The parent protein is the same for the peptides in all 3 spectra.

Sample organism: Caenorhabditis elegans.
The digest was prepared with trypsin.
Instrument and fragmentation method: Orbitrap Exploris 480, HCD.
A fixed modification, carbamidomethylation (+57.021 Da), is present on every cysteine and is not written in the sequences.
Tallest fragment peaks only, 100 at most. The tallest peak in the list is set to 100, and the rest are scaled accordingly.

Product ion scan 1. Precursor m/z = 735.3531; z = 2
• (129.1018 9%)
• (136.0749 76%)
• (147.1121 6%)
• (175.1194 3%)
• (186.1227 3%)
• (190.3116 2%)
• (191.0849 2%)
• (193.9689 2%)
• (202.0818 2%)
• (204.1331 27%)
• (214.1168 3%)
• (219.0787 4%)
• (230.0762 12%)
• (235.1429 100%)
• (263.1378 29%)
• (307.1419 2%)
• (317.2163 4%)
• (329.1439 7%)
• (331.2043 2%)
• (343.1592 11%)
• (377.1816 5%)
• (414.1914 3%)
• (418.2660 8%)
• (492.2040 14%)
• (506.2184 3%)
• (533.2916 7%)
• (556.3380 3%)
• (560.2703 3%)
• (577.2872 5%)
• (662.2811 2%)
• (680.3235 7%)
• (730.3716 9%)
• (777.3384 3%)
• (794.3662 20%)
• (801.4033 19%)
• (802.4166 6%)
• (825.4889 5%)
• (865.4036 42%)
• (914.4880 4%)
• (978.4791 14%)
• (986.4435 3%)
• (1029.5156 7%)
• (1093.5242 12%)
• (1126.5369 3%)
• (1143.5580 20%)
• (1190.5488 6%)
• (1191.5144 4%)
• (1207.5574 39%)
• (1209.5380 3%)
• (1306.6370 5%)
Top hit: YVNDLANM(ox)DTIGK (very strong)
Matched peaks:
mz,ion
129.1018,y1-H2O+
136.0749,imm. Y
147.1121,y1+
186.1227,y2-H2O+
202.0818,ND-CO internal
204.1331,y2+
214.1168,VN internal
230.0762,ND internal
235.1429,a2+
263.1378,b2+
317.2163,y3+
329.1439,VND internal
343.1592,NDL internal
377.1816,b3+
418.2660,y4+
492.2040,b4+
533.2916,y5+
680.3235,y6+
730.3716,y7-CH4SO+
777.3384,y7-NH3+
794.3662,y7+
801.4033,y8-CH4SO+
865.4036,y8+
914.4880,y9-CH4SO+
978.4791,y9+
1029.5156,y10-CH4SO+
1093.5242,y10+
1143.5580,y11-CH4SO+
1207.5574,y11+
1306.6370,y12+

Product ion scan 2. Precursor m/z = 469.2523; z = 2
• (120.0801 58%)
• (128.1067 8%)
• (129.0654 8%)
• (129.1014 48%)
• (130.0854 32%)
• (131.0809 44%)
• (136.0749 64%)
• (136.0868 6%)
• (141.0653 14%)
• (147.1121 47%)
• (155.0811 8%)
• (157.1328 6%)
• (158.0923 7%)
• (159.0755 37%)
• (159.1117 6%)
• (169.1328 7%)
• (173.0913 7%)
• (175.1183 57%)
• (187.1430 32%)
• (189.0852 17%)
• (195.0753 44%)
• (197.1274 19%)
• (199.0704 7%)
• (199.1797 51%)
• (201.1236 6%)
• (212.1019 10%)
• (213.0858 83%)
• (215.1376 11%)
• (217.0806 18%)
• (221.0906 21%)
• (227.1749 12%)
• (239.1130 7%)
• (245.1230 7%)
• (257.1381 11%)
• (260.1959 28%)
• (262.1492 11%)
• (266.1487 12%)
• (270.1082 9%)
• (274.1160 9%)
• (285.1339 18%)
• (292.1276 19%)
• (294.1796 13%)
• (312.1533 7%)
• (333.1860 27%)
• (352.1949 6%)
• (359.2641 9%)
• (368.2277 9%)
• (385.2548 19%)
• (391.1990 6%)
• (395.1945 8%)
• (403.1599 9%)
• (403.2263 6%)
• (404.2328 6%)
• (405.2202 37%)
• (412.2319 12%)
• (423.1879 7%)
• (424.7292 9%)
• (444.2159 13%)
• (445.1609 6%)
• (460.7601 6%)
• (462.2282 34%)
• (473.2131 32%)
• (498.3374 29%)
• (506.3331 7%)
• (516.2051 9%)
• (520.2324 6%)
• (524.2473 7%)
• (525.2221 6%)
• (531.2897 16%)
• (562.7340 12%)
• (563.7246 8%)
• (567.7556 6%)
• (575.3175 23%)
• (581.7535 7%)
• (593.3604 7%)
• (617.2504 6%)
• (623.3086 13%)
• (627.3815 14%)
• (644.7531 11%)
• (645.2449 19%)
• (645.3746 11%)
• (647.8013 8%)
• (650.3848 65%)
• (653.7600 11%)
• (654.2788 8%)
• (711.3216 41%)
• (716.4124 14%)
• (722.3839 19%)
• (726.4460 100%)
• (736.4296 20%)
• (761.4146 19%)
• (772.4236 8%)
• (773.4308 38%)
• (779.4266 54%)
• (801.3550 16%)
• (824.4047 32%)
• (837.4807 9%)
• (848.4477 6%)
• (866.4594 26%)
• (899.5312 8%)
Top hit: ASEGSFVLK (very strong)
Matched peaks:
mz,ion
120.0801,imm. F
129.1014,y1-H2O+
130.0854,y1-NH3+
131.0809,a2+
141.0653,b2-H2O+
147.1121,y1+
159.0755,b2+
260.1959,y2+
270.1082,b3-H2O+
274.1160,GSF-H2O internal
292.1276,GSF internal
359.2641,y3+
391.1990,GSFV internal
424.7292,y8-H2O++
506.3331,y4+
593.3604,y5+
650.3848,y6+
761.4146,y7-H2O+
779.4266,y7+
848.4477,y8-H2O+
866.4594,y8+

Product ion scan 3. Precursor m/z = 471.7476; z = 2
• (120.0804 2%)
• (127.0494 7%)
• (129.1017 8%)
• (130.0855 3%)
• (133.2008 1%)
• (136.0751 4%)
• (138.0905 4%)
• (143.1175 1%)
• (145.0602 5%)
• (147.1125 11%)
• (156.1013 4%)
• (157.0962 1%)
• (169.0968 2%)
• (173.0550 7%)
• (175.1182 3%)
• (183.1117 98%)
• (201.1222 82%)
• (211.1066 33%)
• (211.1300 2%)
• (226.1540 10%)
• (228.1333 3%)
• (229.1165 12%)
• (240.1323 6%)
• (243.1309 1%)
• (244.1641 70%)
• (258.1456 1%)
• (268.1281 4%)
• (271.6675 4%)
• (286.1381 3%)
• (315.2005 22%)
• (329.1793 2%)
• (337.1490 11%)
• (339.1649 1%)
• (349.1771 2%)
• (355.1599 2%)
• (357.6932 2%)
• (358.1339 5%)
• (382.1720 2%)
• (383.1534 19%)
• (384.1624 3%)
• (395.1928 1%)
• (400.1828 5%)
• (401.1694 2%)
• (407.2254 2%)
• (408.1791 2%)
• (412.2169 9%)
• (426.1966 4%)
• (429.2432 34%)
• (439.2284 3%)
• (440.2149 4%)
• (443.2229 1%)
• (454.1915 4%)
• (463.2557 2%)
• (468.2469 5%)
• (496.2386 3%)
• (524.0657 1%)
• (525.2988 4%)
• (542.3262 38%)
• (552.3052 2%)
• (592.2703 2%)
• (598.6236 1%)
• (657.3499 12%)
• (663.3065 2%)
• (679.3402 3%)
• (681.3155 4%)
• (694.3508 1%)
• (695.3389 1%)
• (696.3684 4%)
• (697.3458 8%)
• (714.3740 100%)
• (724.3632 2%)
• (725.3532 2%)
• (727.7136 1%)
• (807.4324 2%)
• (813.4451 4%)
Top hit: EVGDINAPK (very strong)
Matched peaks:
mz,ion
129.1017,y1-H2O+
130.0855,y1-NH3+
145.0602,GD-CO internal
147.1125,y1+
157.0962,VG internal
169.0968,AP internal
173.0550,GD internal
201.1222,a2+
211.1066,b2-H2O+
226.1540,y2-H2O+
228.1333,IN internal
229.1165,b2+
244.1641,y2+
258.1456,a3+
268.1281,b3-H2O+
271.6675,y5++
286.1381,b3+
315.2005,y3+
329.1793,y6++
349.1771,y7-NH3++
357.6932,y7++
383.1534,b4-H2O+
400.1828,GDIN internal
401.1694,b4+
407.2254,y8++
412.2169,y4-NH3+
429.2432,y4+
496.2386,b5-H2O+
525.2988,y5-NH3+
542.3262,y5+
657.3499,y6+
681.3155,b7-H2O+
696.3684,y7-H2O+
697.3458,y7-NH3+
714.3740,y7+
813.4451,y8+

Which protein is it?
RNA polymerase II subunit A C-terminal domain phosphatase (fcp-1, Q95QG8).

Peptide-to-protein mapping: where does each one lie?
ASEGSFVLK (19-27), EVGDINAPK (286-294), YVNDLANMDTIGK (459-471).

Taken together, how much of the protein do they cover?
Sequence coverage is 5% (31 of 659 residues).